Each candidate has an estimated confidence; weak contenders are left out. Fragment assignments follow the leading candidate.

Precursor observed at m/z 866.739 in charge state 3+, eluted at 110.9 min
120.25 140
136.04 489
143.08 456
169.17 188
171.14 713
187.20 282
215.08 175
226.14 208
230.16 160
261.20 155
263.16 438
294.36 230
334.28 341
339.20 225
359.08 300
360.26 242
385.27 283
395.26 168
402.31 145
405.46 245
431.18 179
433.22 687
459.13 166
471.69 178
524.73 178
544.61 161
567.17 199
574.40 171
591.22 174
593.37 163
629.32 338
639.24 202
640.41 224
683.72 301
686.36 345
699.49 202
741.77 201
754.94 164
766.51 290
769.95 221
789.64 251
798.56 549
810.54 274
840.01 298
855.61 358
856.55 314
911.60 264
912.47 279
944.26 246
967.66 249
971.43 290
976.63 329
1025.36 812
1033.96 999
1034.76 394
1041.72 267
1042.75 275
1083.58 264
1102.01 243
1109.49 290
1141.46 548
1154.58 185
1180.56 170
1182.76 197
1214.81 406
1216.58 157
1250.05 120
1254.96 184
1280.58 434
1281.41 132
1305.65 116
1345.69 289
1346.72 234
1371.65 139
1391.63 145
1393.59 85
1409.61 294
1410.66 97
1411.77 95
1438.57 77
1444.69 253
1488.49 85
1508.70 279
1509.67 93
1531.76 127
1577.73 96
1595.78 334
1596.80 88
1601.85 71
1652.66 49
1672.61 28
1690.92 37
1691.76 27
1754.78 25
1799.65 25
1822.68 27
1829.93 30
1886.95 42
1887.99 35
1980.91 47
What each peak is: [(395.26, "y3"), (629.32, "y5"), (1280.58, "y11"), (1409.61, "y12"), (1508.70, "y13"), (754.94, "y13(2+)"), (1595.78, "y14"), (798.56, "y14(2+)"), (976.63, "y17(2+)"), (1033.96, "y18(2+)"), (1083.58, "y19(2+)"), (1141.46, "y20(2+)"), (1214.81, "y21(2+)"), (1250.05, "y22(2+)"), (171.14, "b2"), (433.22, "b4"), (1577.73, "y14-H2O"), (1690.92, "y15-H2O"), (967.66, "y17-H2O(2+)"), (143.08, "a2"), (1391.63, "y12-H2O or a13"), (136.04, "imm Y"), (1281.41, "y11 M+1"), (1410.66, "y12 M+1"), (1509.67, "y13 M+1"), (1596.80, "y14 M+1")]
Peptide: VAFDVDENLSVETANEHVYATM[+15.9949]K (98%)
PTMs: oxidation on M22
Elemental formula: C112H172N28O41S
Calculated mass: 2597.1955 Da
From protein: Apolipoprotein Bb, tandem duplicate 1 isoform X1 (apobb.1, A0A8M2B7H0)
Residues: 3205-3227
Protein's organism: Danio rerio
Observed mass: 2597.195 Da
Residues whose order the peaks leave open: E7-L9, T13-V18, Y19-A20, T21-K23

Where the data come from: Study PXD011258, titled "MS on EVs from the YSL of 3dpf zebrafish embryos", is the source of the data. The sample is from Danio rerio. Sample details: material: extracellular vesicles. The digest was prepared with trypsin. MS/MS on LTQ Orbitrap, fragmentation by HCD. The fragment scans are low resolution (about ±0.5 m/z).